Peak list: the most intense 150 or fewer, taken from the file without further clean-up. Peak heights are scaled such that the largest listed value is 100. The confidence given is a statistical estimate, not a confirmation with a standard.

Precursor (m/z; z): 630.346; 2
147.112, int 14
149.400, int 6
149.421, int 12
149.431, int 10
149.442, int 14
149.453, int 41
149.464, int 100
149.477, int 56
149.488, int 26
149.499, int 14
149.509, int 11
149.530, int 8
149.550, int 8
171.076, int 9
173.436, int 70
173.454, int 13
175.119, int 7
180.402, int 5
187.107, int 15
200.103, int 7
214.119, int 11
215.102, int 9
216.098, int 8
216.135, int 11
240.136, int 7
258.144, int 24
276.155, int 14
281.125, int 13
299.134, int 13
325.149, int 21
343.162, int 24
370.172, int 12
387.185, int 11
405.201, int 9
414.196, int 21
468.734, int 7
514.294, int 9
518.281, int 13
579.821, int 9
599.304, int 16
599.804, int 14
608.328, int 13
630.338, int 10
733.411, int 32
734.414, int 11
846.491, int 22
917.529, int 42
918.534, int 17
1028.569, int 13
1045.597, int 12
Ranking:
1. (+26)-TSQALSKLEEK [fair]
Peak labels: y1 = 147.112 | a2 = 187.107 | b2 = 215.102 | y2-H2O = 258.144 | y2 = 276.155 | b3-H2O = 325.149 | b3 = 343.162 | y3-H2O = 387.185 | y3 = 405.201 | b4 = 414.196 | y9-H2O^2 = 514.294 | y4 = 518.281 | y6 = 733.411 | y6+i = 734.414 | y7 = 846.491 | y8 = 917.529 | y8+i = 918.534 | y9-NH3 = 1028.569 | y9 = 1045.597

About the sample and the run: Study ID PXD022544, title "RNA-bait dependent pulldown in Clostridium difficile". Organism of origin: Clostridioides difficile 630. Sample conditions: strain: 630; material: cell lysate; extract: RNA-bait pull-down eluate (streptavidin beads). The peptides result from digestion with trypsin. The instrument was Orbitrap Fusion, and the fragmentation method was HCD.